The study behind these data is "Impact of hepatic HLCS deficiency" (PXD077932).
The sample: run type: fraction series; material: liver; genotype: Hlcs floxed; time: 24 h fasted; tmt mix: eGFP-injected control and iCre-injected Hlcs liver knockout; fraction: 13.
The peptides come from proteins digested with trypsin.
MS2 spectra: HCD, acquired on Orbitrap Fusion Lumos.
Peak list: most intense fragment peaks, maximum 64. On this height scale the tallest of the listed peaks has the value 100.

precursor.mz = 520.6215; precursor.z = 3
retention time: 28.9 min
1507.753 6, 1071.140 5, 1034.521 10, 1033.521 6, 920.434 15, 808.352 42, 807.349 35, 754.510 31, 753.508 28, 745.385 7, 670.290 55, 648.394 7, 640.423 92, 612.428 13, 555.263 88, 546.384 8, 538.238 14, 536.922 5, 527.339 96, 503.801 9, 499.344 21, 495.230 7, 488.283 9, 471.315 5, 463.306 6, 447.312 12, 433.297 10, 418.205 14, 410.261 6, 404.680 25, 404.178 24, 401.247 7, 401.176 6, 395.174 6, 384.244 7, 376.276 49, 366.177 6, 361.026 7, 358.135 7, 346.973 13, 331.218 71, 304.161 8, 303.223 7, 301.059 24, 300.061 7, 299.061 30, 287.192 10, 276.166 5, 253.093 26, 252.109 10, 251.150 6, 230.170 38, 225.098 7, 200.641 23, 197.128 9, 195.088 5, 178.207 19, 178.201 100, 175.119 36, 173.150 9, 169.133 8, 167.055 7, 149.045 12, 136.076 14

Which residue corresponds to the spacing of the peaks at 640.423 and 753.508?
Peak-to-peak difference 113.085; matches leucine or isoleucine (L/I), residue mass 113.084.

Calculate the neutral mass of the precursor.
The value is 1558.843 Da, the product of (m/z − 1.00728) and 3.

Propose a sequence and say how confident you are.
- (+229.16)-TPVLLHDHNER	99%

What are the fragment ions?
internal PV-CO (169.133), y1 (175.119), internal PV (197.128), internal HD-CO (225.098), whole tag (230.170), internal LH (251.150), internal HN (252.109), internal HD (253.093), a1 (303.223), y2 (304.161), b1 (331.218), internal LHD (366.177), y6-H2O(2+) (395.174), y3-NH3 (401.176), y6(2+) (404.178), b2-H2O (410.261), y3 (418.205), internal VLLH (463.306), a3 (499.344), b3 (527.339), y4-NH3 (538.238), y4 (555.263), a4 (612.428), b4 (640.423), y5 (670.290), b5 (753.508), y6 (807.349), y7 (920.434), y8 (1033.521)

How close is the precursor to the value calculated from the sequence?
The mass error is +0.5 ppm, as the calculated m/z is 520.6212.

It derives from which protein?
Aminoacylase-1 (Acy1, Q99JW2), residues 368 to 378.

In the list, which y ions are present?
y1, y2, y3, y4, y5, y6, y7 and y8.

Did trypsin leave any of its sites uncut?
Zero.